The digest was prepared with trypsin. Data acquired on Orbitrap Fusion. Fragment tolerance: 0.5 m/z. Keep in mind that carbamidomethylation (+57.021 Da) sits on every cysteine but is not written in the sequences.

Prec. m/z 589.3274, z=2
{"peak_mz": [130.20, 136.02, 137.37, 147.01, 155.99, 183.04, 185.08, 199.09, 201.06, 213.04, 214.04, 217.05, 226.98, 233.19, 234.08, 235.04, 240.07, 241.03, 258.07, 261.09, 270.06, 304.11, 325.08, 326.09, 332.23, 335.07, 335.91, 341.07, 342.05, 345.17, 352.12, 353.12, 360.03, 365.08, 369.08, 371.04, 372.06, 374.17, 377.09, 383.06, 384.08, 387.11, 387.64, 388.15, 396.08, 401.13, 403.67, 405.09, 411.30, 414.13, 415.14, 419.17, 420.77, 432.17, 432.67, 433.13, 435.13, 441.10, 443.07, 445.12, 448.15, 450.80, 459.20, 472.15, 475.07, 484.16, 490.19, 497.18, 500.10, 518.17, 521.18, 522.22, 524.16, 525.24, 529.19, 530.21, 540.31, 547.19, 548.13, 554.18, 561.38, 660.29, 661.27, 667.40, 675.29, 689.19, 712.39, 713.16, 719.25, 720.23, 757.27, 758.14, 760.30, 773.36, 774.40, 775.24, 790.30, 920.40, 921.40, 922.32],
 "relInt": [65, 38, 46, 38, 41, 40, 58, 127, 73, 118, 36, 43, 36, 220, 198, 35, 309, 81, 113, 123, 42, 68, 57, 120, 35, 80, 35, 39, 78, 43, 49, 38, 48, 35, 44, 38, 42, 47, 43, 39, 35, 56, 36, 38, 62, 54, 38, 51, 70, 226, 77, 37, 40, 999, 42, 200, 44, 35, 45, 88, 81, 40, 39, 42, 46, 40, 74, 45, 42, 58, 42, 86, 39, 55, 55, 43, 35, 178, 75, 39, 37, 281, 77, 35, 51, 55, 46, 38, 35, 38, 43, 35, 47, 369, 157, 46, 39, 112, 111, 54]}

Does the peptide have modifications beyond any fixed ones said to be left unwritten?
Negative.

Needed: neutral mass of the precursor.
Result 1176.640 Da; calc: (m/z − 1.00728) × 2.

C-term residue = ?
Lysine, i.e. K.

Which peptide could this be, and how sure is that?
GSLFLLDPTSK
Confidence: confident, 99%

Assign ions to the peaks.
y1+ 147.01
y2-NH3+ 217.05
y2+ 234.08
b3-H2O+ 240.07
b3+ 258.07
y3+ 335.07
b4+ 405.09
y4-H2O+ 414.13
y4+ 432.17
b5+ 518.17
y5-H2O+ 529.19
y5+ 547.19
y5+ 13C 548.13
y6+ 660.29
y6+ 13C 661.27
y7+ 773.36
y7+ 13C 774.40
y8+ 920.40